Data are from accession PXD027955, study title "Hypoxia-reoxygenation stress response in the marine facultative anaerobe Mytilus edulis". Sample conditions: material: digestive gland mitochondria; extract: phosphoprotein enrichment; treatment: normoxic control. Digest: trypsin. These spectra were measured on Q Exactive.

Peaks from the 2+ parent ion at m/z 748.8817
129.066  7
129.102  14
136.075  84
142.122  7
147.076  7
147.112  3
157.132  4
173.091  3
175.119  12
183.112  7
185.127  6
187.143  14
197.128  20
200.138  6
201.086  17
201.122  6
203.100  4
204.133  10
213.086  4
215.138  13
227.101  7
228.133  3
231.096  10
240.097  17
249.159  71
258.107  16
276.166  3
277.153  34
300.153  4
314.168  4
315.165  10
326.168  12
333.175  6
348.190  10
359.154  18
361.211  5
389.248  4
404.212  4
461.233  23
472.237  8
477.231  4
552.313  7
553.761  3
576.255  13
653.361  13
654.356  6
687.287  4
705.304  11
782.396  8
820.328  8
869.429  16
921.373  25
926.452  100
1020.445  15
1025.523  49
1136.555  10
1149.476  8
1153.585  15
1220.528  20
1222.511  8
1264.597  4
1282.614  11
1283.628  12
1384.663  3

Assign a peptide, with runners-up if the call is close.
ITEQVGSETYITR
Conf.: 99%

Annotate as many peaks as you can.
926.45 [y8]; 136.08 [immonium Y]; 1025.52 [y9]; 197.13 [b2-H2O]; 359.15 [internal TEQ]; 240.10 [internal EQ-H2O]; 258.11 [internal EQ]; 869.43 [y7]; 1153.59 [y10]; 187.14 [a2]; 215.14 [b2]; 653.36 [y5]; 326.17 [b3-H2O]; 175.12 [y1]; 1283.63 [y11 isotope]; 1282.61 [y11]; 231.10 [internal TE]; 1136.56 [y10-NH3]; 782.40 [y6]; 472.24 [b4]; 552.31 [y4]; 200.14 [internal QV-CO]; 389.25 [y3]; 213.09 [internal TE-H2O]; 203.10 [internal TE-CO]; 1264.60 [y11-H2O]; 276.17 [y2]; 228.13 [internal QV]
Probable co-eluting peptide: YLAEVTDEDGAEGK/2 at m/z 748.84, with 147.11 [y1]; 204.13 [y2]; 277.15 [b2]; 333.18 [y3]; 348.19 [b3]; 404.21 [y4]; 461.23 [y5]; 477.23 [b4]; 705.30 [y7]; 820.33 [y8]; 921.37 [y9]; 1020.45 [y10]; 1220.53 [y12]